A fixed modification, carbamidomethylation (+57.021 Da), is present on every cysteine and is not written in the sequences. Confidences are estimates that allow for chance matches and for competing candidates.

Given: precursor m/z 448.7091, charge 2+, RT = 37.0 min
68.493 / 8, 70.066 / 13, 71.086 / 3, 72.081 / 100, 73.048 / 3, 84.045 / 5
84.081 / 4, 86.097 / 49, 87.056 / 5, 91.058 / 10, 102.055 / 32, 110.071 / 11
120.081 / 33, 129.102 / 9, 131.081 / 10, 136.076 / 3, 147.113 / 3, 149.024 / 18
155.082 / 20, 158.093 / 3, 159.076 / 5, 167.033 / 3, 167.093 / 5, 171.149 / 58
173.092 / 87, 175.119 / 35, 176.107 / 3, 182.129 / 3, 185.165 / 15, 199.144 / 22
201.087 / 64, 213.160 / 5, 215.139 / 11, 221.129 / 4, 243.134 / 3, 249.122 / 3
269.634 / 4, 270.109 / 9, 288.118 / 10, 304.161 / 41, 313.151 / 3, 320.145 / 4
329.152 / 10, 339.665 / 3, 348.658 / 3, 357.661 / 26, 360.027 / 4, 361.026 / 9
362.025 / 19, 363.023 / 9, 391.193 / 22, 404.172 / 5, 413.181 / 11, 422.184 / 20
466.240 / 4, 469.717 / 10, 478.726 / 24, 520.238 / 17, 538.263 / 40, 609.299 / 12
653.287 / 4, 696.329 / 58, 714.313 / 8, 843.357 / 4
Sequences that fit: {"AESAFSER": "99%"}
Formula: C37H57N11O15; Calculated monoisotopic mass: 895.4036 Da; Intensity explained: 43%; Bonds covered: 6 of 7; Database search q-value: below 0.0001; Species: Pseudomonas aeruginosa; Residues whose order the peaks leave open: A1-E2
Annotated peaks: {"84.045": "immonium E-H2O", "102.055": "immonium E", "120.081": "immonium F", "158.093": "y1-NH3", "173.092": "a2", "175.119": "y1", "201.087": "b2", "269.634": "y4²⁺", "270.109": "b3-H2O", "288.118": "b3", "304.161": "y2", "339.665": "y6-H2O²⁺", "391.193": "y3", "538.263": "y4", "609.299": "y5", "696.329": "y6"}

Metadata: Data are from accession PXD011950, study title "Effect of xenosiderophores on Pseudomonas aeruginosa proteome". Organism of origin: Pseudomonas aeruginosa PAO1. Sample conditions: strain: PAO1; material: cell lysate; medium: iron-starvation medium. Protease: trypsin. MS/MS acquired on Q Exactive.